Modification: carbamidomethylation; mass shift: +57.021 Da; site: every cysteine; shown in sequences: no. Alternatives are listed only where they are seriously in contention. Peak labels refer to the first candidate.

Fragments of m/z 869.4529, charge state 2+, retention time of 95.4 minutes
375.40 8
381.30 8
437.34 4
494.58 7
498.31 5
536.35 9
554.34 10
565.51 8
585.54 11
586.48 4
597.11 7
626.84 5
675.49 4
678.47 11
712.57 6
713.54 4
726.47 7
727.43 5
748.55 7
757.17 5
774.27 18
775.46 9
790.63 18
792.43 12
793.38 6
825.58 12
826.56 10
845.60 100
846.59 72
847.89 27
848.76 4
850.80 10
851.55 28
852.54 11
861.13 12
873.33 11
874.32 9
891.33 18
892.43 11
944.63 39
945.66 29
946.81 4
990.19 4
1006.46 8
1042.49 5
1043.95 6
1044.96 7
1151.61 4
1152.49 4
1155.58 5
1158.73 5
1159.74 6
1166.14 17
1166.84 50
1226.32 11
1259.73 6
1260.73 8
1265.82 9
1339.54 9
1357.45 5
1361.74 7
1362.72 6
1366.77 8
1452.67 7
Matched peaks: 381.30 -> y3 | 494.58 -> y4 | 565.51 -> y5 | 678.47 -> y6 | 1166.84 -> y10 | 1265.82 -> y11 | 1366.77 -> y12 | 748.55 -> y13++ | 554.34 -> b5-H2O | 1042.49 -> b9-H2O | 1155.58 -> b10-H2O | 1452.67 -> b13-H2O
Candidate peptides:
1) ELETVCNDVLALLDK[Label:13C(6)]: almost certain
Modified residues: a heavy SILAC label on K15
Chemical formula: C68[13C]6H126N18O27S
Calculated monoisotopic mass: 1736.8962 Da
Error: -2.8 ppm
Bonds covered: 8 of 14
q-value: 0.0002
From protein: 14-3-3 protein eta (Ywhah, P68510)
Protein positions: 92-106
Taxon: Mus musculus
Order not fixed by the main ion series: E1-L2, C6-V9, L13-K15

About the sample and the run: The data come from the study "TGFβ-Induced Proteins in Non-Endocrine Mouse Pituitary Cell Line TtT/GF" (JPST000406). Taxonomy: Mus musculus. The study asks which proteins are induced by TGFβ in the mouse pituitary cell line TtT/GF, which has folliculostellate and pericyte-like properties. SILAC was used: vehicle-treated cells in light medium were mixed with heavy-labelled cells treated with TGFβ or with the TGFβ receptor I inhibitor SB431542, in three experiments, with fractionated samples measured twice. The sample: strain: TtT/GF; material: cultured cells; silac mix: vehicle (light) and TGFβ (heavy); fraction: fraction 2. Proteolytic enzyme: trypsin. The instrument used was LTQ Orbitrap. Fragment masses are of low resolution, good to about 0.5 m/z.